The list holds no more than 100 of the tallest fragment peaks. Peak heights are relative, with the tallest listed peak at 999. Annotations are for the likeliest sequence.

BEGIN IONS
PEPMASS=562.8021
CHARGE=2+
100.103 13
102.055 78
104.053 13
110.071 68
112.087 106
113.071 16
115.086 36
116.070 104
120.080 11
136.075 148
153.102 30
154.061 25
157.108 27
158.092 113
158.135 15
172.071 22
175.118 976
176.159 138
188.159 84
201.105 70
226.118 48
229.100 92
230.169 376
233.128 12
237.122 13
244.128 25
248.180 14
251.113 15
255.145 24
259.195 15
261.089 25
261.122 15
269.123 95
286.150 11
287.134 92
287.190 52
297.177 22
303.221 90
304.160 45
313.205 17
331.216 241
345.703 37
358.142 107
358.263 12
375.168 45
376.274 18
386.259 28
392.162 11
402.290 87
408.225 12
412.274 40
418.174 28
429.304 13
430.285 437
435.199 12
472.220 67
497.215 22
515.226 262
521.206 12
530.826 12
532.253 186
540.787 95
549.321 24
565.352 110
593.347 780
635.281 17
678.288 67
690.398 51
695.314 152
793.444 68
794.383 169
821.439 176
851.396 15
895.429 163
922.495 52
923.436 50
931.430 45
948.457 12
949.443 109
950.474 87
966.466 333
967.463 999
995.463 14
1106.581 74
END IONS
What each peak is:
y1	175.118
y2	304.160
y3	435.199
y4	532.253
y5	695.314
y6	794.383
b1	331.216
b2	430.285
b3	593.347
b4	690.398
b5	821.439
b6	950.474
y1-H2O	157.108
y1-NH3	158.092
y2-H2O	286.150
y2-NH3	287.134
y3-NH3	418.174
y4-NH3	515.226
y5-NH3	678.288
b2-H2O	412.274
a1	303.221
a2	402.290
a3	565.352
a5	793.444
internal PM-CO	201.105
internal PM	229.100
internal YP-CO	233.128
internal ME	261.089
internal YP	261.122
internal PME	358.142
internal YPM	392.162
internal YPME	521.206
immonium E	102.055
immonium M	104.053
immonium R-NH3	112.087
immonium Y	136.075
intact tag	230.169
Call: (tmt)-TVYPMER
Match probability: 99%
Theoretical neutral mass: 1123.5899 Da
Mass error: -0.2 ppm
Cleavages seen: 6 of 6
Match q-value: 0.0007
From protein: LIM zinc-binding domain-containing protein (NEMVEDRAFT_v1g79564, A7RF11)
Residues: 28-34
Species: Nematostella vectensis
Precursor neutral mass: 1123.590 Da
Residues the ladder does not order: none

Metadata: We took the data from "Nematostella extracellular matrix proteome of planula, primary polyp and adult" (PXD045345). The sample was taken from Nematostella vectensis. Experimental condition: material: decellularized mesoglea (extracellular matrix). The digestion used trypsin. The peptides were measured on Q Exactive.